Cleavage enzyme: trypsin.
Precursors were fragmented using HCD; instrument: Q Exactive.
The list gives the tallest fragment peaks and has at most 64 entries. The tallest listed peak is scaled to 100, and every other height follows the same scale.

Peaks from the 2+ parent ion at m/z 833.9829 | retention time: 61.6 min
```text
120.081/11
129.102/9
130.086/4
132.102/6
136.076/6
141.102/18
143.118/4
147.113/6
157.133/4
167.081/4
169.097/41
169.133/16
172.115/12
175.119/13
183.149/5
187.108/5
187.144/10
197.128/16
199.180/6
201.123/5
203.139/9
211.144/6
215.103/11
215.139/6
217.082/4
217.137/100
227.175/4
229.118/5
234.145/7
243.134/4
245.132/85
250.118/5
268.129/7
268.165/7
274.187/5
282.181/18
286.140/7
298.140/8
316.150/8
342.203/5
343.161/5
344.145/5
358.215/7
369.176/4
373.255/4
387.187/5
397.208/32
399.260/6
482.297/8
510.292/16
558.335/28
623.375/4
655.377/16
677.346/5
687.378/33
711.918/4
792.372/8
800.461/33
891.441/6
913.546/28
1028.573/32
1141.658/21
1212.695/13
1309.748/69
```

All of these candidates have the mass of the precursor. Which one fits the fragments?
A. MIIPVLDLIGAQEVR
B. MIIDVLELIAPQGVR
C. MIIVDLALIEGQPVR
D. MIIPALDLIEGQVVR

D; MIIPALDLIEGQVVR.

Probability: 99%
Annotated peaks: int PA-CO (141.102), int PA (169.097), y1 (175.119), int IP-CO (183.149), int II-CO (199.180), int LD-CO (201.123), int IP (211.144), int IE-CO (215.139), a2 (217.137), int II (227.175), int LD (229.118), int IE (243.134), b2 (245.132), y2 (274.187), int IPA (282.181), int LDL (342.203), b3 (358.215), y3 (373.255), int PALD (397.208), int PALDL (510.292), y5 (558.335), int PALDLI (623.375), y12^2 (655.377), y6 (687.378), y13^2 (711.918), y7 (800.461), y8 (913.546), y9 (1028.573), y10 (1141.658), y11 (1212.695), y12 (1309.748)